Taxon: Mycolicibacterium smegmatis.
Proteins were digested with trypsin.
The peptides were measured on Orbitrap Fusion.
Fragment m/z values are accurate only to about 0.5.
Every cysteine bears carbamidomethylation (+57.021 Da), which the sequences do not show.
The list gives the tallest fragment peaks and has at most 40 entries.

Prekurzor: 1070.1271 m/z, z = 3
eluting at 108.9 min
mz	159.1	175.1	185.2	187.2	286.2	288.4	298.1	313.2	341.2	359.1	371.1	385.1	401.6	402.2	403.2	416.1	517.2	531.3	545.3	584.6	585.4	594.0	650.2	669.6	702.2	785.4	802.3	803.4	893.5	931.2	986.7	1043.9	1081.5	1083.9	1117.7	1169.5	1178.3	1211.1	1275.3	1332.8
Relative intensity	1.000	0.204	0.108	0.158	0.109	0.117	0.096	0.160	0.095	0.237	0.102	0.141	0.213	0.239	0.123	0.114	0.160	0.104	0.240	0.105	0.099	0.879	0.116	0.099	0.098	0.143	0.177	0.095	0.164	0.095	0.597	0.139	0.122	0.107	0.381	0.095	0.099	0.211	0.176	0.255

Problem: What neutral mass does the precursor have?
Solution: It is 3207.359 Da, since (m/z − 1.00728) × 3 gives that value.

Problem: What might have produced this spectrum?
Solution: DGWWDEWFDGENGWEIPTADGLDDARR (99%)

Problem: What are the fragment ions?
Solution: W immonium at 159.1, y1 at 175.1, y2-H2O at 313.2, b3 at 359.1, y3-NH3 at 385.1, y7 2+ at 401.6, y3 at 402.2, y4 at 517.2, y10 2+ or b4 at 545.3, y11 2+ at 594.0, y12 2+ at 650.2, y7-NH3 at 785.4, y7 at 802.3, y7 isotope at 803.4, y16 2+ at 893.5, y18 2+ at 986.7, y19 2+ at 1043.9, y20 2+ at 1117.7, y11-NH3 at 1169.5, y22 2+ at 1275.3, y23 2+ at 1332.8

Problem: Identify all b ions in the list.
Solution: b3.